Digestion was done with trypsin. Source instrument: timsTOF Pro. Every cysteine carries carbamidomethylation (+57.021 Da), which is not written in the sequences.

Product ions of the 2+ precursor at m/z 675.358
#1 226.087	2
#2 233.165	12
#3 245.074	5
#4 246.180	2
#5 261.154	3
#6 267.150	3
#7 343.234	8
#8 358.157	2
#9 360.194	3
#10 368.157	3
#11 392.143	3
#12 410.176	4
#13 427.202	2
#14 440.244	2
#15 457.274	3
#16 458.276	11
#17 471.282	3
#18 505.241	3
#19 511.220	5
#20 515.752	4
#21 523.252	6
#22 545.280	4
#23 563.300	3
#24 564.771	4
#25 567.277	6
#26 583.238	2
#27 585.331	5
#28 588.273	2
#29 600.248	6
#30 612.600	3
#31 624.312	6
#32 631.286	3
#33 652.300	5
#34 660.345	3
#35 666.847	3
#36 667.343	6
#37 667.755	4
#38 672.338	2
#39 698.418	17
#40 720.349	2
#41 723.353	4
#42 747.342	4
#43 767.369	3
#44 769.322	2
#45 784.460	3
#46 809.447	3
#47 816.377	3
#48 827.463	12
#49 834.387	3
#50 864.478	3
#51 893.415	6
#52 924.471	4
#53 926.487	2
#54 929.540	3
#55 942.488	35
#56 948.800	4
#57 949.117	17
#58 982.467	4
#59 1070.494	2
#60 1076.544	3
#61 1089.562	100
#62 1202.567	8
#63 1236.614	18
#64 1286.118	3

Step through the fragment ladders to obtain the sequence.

Precursor at m/z 675.358 and 2+, hence neutral mass 1348.701 Da.

Stepping through the y ions from the C-terminus, beginning from water plus a proton (19.018):
y2 246.180: +227.162 = a gap that fits K + V (order open)
y3 343.234: +97.054 = P
y4 457.274: +114.040 = N
y5 585.331: +128.057 = Q
y6 698.418: +113.087 = L/I
y7 827.463: +129.045 = E
y8 942.488: +115.025 = D
y9 1089.562: +147.074 = F
y10 1236.614: +147.052 = F
Remainder from the last y ion to MH+: 113.09 = L/I

b ions in order from the N-terminus, measured from a proton (1.007):
b 523.252: +522.245 = a stretch that the mass alone does not identify
b 652.300: +129.048 = E

These steps get as far as LFFDELQNP{227.162}, leaving the gaps open. Read L as L or I.

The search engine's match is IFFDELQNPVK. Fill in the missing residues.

The gap of 227.162 is VK, calculated 227.163.
The whole peptide comes to 1348.703 Da, against 1348.701 measured.

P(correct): 0.99
What each peak is: 246.180 is y(2); 343.234 is y(3); 457.274 is y(4); 585.331 is y(5); 698.418 is y(6); 827.463 is y(7); 942.488 is y(8); 1089.562 is y(9); 545.280 is y(9)++; 1236.614 is y(10); 523.252 is b(4); 652.300 is b(5); 440.244 is y(4)-NH3; 809.447 is y(7)-H2O; 924.471 is y(8)-H2O; 505.241 is b(4)-H2O; 233.165 is a(2); 666.847 is precursor-NH3++; 245.074 is internal DE; 358.157 is internal DEL; 392.143 is internal FDE